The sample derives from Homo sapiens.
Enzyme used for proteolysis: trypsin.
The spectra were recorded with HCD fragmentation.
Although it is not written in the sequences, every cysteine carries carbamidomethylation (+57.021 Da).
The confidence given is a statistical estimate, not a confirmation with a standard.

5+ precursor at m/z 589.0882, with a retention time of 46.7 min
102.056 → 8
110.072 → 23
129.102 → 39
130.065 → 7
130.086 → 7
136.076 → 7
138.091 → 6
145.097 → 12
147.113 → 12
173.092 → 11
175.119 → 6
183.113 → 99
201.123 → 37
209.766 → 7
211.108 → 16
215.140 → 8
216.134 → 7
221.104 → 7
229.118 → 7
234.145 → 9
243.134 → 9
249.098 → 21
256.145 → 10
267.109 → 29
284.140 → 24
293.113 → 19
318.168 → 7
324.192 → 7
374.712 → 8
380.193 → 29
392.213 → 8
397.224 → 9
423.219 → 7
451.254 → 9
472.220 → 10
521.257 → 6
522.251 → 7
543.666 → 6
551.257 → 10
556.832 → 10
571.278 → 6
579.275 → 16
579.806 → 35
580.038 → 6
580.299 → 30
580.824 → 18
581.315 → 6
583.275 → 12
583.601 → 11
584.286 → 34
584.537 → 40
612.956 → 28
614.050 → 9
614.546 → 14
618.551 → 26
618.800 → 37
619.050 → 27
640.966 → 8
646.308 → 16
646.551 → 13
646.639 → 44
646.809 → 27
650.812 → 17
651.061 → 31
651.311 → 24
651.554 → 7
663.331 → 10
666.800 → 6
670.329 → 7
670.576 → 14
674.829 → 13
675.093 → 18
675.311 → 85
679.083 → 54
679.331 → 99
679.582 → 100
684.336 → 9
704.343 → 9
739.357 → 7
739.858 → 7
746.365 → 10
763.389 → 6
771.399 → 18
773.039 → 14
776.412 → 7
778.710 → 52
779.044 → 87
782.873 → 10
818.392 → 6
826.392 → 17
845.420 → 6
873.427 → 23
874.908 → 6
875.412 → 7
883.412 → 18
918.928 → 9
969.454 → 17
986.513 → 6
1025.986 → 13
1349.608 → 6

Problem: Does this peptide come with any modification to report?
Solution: Modifications to report: none.

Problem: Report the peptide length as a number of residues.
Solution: A total of 26 residues.

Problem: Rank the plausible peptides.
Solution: EVLEHPWITANSSKPSNCQNKESASK (prob. 0.99)

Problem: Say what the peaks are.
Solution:
102.056	a1
110.072	imm H
129.102	y1-H2O
130.086	y1-NH3
147.113	y1
201.123	a2
211.108	b2-H2O
216.134	y2-H2O
229.118	b2
234.145	y2
324.192	b3-H2O
380.193	internal LEH
392.213	y4
397.224	internal PWI
521.257	y5
522.251	y14+++
551.257	y15+++
579.806	b10-H2O++
612.956	y17+++
646.639	y18+++
666.800	y12-NH3++
675.311	y12++
739.357	y13++
739.858	y13++ M+1
746.365	y20+++
763.389	y7
778.710	y21+++
779.044	y21+++ M+1
782.873	y14++
826.392	y15++
873.427	b7-H2O
883.412	y16++
918.928	y17++
969.454	y18++
986.513	b8-H2O
1025.986	b18++
1349.608	y12

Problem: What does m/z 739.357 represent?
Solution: m/z 739.357 corresponds to y13++, i.e. the last 13 residues (KPSNCQNKESASK), charge 2+.

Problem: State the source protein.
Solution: Aurora kinase A (AURKA, O14965), residues 376 to 401.